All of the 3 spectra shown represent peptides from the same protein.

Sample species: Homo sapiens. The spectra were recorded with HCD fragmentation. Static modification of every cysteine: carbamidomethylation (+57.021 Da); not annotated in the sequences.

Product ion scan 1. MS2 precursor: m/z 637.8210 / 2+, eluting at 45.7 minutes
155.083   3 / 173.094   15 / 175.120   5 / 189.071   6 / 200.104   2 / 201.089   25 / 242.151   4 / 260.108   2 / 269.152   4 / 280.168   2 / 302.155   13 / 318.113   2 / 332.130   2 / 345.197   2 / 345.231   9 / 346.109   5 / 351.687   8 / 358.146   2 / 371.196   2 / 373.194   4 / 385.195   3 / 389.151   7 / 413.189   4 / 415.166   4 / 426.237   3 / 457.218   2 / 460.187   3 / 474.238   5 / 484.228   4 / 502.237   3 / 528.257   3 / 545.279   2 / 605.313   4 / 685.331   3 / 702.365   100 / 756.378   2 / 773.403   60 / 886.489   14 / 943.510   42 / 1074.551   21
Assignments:
173.09  a2
175.12  y1
189.07  internal-MG
201.09  b2
242.15  internal-GLA
302.16  internal-MGL
318.11  internal-Q[Deamidated]MG
332.13  b3
345.23  y3
351.69  y6^2
358.15  internal-PME
373.19  internal-MGLA
389.15  b4
415.17  internal-PMEG
474.24  a5
484.23  b5-H2O
502.24  b5
528.26  internal-PMEGI
605.31  y5
702.37  y6
756.38  y7-NH3
773.40  y7
886.49  y8
943.51  y9
1074.55  y10
Matches:
1. AQ[Deamidated]MGLAPMEGIR (99%)

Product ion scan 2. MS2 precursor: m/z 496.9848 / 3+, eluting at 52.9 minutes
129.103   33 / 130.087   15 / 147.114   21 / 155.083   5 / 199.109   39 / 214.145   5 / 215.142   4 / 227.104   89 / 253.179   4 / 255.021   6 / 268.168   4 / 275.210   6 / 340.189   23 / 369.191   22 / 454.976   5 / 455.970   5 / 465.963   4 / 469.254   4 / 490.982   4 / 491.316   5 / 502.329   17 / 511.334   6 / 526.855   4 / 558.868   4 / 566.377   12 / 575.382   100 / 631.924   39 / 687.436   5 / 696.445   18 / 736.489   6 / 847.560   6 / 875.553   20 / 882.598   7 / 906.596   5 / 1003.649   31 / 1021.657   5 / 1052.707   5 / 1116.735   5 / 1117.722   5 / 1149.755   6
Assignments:
129.10  y1-H2O
130.09  y1-NH3
147.11  y1
155.08  internal-PG
199.11  a2
227.10  b2
268.17  internal-LPG
275.21  y2
340.19  b3
490.98  parent-H2O^3
491.32  parent-H2O^3 isotope
526.86  y10^2
575.38  y11^2
631.92  y12^2
687.44  y13-H2O^2
696.45  y13^2
882.60  y8
1052.71  y10
1149.76  y11
Matches:
1. PELPGLGLRAPLKK (99%)

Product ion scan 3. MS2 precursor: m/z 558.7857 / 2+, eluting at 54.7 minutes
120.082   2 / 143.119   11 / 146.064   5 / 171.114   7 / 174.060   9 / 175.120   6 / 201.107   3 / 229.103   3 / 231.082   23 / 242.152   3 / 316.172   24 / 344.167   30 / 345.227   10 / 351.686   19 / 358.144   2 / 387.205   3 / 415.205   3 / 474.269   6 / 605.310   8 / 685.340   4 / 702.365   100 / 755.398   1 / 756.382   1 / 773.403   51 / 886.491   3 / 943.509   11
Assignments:
143.12  internal-GL-CO
146.06  a1
171.11  internal-GL
174.06  b1
175.12  y1
201.11  internal-PM-CO
229.10  internal-PM
231.08  b2
242.15  internal-GLA
316.17  a3
344.17  b3
345.23  y3
351.69  y6^2
358.14  internal-PME
387.21  y7^2
415.21  b4
474.27  y4
605.31  y5
685.34  y6-NH3
702.37  y6
755.40  y7-H2O
756.38  y7-NH3
773.40  y7
886.49  y8
943.51  y9
Matches:
1. [Acetyl]-MGLAPMEGIR (99%)

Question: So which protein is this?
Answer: Agouti-related protein (AGRP, O00253).

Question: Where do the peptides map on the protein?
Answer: AQMGLAPMEGIR (21-32), MGLAPMEGIR (23-32), PELPGLGLRAPLKK (40-53).

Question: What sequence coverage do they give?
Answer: A total of 26 of 132 residues (20%).